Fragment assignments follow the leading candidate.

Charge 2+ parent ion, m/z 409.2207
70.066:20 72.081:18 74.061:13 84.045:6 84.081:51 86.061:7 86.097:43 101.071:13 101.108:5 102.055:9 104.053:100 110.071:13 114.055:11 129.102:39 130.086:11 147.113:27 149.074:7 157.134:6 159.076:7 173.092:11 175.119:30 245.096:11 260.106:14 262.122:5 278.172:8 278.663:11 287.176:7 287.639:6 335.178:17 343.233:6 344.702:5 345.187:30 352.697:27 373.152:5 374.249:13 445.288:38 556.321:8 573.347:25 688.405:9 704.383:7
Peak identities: Q-NH3 immonium = 84.045; K-NH3 immonium = 84.081; a1 = 86.061; Q immonium = 101.071; K immonium = 101.108; M immonium = 104.053; b1 = 114.055; y1 = 175.119; b2 = 245.096; internal MQ = 260.106; y5-NH3(2+) = 278.663; y5(2+) = 287.176; y6(2+) = 352.697; b3 = 373.152; y3 = 374.249; y4 = 445.288; y5-NH3 = 556.321; y5 = 573.347; y6 = 704.383
Possible identities:
1. [Acetyl]-AMQAAKR - 0.99
Theoretical neutral mass: 816.4276 Da
Precursor error: -0.9 ppm
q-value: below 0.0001
Taxon: Homo sapiens
Precursor neutral mass: 816.427 Da

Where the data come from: The sample originates from Homo sapiens. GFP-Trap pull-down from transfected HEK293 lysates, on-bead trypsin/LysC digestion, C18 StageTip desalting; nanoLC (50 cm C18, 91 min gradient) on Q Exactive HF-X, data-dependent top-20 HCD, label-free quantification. Sample conditions: strain: HEK293; material: cell lysate; extract: GFP-Trap affinity pull-down. Protein digestion was performed with trypsin. Precursors were fragmented using HCD; instrument: Q Exactive HF-X.